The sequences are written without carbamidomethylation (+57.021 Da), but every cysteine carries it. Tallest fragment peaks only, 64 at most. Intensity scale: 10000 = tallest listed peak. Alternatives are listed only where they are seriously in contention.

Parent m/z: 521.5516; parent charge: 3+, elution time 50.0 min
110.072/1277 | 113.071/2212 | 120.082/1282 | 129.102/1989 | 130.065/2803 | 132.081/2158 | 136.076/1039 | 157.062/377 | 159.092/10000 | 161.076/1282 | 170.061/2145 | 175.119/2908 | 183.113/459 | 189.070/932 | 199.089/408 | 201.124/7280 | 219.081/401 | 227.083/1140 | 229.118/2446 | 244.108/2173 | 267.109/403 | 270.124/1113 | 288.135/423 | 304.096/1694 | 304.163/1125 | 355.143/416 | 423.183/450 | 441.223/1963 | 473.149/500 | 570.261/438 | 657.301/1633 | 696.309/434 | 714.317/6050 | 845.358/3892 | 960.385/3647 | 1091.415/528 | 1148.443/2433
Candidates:
#1 VEWGMDMGSEHER (confidence 0.99)
Modified residues: none
Calculated monoisotopic mass: 1561.6290 Da
Error: +2.6 ppm
Matched intensity: 74%
Backbone bonds with an ion: 11 of 12
Protein: asparagine--tRNA ligase (BN1205_017780, B9Q605)
Species: Toxoplasma gondii
Neutral mass: 1561.633 Da
Residues whose order the peaks leave open: V1-E2
Fragment annotation: 110.072 [imm. H] | 159.092 [imm. W] | 161.076 [internal GM-CO] | 175.119 [y1+] | 189.070 [internal GM] | 201.124 [a2+] | 229.118 [b2+] | 244.108 [internal WG] | 267.109 [internal EH] | 304.096 [internal GMD] | 304.163 [y2+] | 423.183 [y7++] | 441.223 [y3+] | 570.261 [y4+] | 657.301 [y5+] | 696.309 [y6-H2O+] | 714.317 [y6+] | 845.358 [y7+] | 960.385 [y8+] | 1091.415 [y9+] | 1148.443 [y10+]

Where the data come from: The sample was taken from Toxoplasma gondii RH. Conditions of this sample: strain: RH; material: tachyzoites (purified from human foreskin fibroblasts); treatment: biotin 160 µM; time: 18 h; medium: D10 medium on human foreskin fibroblasts; extract: streptavidin pull-down of biotinylated proteins, on-bead trypsin digest. Enzyme: trypsin. The experiment used Q Exactive as its mass spectrometer.